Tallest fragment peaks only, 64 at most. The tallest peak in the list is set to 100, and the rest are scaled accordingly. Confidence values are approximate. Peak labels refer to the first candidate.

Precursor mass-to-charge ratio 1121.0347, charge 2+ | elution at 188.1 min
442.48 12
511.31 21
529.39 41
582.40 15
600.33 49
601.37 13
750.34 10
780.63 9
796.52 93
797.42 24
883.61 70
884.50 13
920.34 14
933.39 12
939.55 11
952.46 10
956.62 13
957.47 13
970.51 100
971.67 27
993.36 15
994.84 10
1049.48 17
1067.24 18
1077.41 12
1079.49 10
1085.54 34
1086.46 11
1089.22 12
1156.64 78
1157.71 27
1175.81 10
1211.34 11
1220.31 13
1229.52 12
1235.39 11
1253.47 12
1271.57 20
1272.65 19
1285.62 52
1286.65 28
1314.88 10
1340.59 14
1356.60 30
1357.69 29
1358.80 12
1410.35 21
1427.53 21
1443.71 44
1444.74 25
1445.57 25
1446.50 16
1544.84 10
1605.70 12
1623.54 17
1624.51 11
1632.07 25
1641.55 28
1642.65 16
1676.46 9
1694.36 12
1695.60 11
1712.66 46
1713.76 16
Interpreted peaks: {"529.39": "y5", "600.33": "y6 +A", "796.52": "y8 +PV", "883.61": "y9 +S", "970.51": "y10 +S", "1156.64": "y11 +W", "1285.62": "y12 +E", "1356.60": "y13 +A", "1443.71": "y14 +S", "1544.84": "y15 +T", "933.39": "y18++ +SM[Oxidation]S", "956.62": "b9", "1085.54": "b10 +E", "1271.57": "b11 +W", "1641.55": "b15", "1712.66": "b16 +A", "511.31": "y5-H2O", "952.46": "y10-H2O", "1253.47": "b11-H2O", "1340.59": "b12-H2O", "1427.53": "b13-H2O", "582.40": "y6-H2O or a5", "601.37": "y6 iso1", "797.42": "y8 iso1", "884.50": "y9 iso1", "971.67": "y10 iso1", "1086.46": "b10 iso1", "1157.71": "y11 iso1", "1272.65": "b11 iso1", "1286.65": "y12 iso1", "1357.69": "y13 iso1", "1444.74": "y14 iso1", "1642.65": "b15 iso1", "1713.76": "b16 iso1"}
Match: FLDSM[Oxidation]STSAEWSSPVAPTPSK
Chance of being right: 0.99
Next best: nothing close
Mods: oxidation on M5; Elemental formula: C98H149N23O35S; Monoisotopic mass: 2240.0307 Da; Share of listed intensity explained: 73%; From protein: Acrosomal protein KIAA1210 (KIAA1210, Q9ULL0); Position in protein: 1063-1083; Organism: Homo sapiens; Observed mass: 2240.055 Da

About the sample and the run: The specimen is from Homo sapiens. Sample conditions: material: testis decellularized extracellular matrix; clinical group: idiopathic non-obstructive azoospermia; extract: urea/thiourea/CHAPS/Zwittergent solubilized ECM proteins, tryptic FASP digest. Proteolysis was carried out with trypsin. Note that the instrument was LTQ Orbitrap. Low-resolution MS/MS; allow 0.5 m/z on fragment masses.